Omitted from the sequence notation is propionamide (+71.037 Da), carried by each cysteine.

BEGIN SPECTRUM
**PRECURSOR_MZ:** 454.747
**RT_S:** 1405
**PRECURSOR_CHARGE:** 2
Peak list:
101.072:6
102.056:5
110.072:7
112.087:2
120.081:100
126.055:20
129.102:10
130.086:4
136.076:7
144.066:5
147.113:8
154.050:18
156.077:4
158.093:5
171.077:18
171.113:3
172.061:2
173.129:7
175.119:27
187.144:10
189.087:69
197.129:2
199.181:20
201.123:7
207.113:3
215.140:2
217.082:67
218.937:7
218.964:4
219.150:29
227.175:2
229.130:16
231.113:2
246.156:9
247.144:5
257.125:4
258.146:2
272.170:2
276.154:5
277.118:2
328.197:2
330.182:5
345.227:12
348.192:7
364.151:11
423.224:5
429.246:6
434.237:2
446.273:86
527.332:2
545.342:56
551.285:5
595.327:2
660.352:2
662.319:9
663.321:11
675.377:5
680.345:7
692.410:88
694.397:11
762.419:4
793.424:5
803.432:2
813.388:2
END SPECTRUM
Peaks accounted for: 102.056 -> immonium E | 112.087 -> immonium R-NH3 | 120.081 -> immonium F | 158.093 -> y1-NH3 | 171.113 -> int. VA | 173.129 -> int. VT-CO | 175.119 -> y1 | 189.087 -> a2 | 201.123 -> int. VT | 217.082 -> b2 | 219.150 -> int. FV-CO | 229.130 -> y2-NH3 | 246.156 -> y2 | 247.144 -> int. FV | 277.118 -> int. EF | 328.197 -> y3-NH3 | 330.182 -> int. FVT-H2O | 345.227 -> y3 | 348.192 -> int. FVT | 364.151 -> b3 | 429.246 -> y4-NH3 | 446.273 -> y4 | 527.332 -> y5-H2O | 545.342 -> y5 | 692.410 -> y6
Possible identities:
* SEFVTVAR (0.99)
PTMs: none
Elemental formula: C40H65N11O13
Theoretical neutral mass: 907.4763 Da
Cleavages seen: 6 of 7
Residues whose order the peaks leave open: S1-E2

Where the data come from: Cleaved with trypsin. The instrument in this experiment was Q Exactive.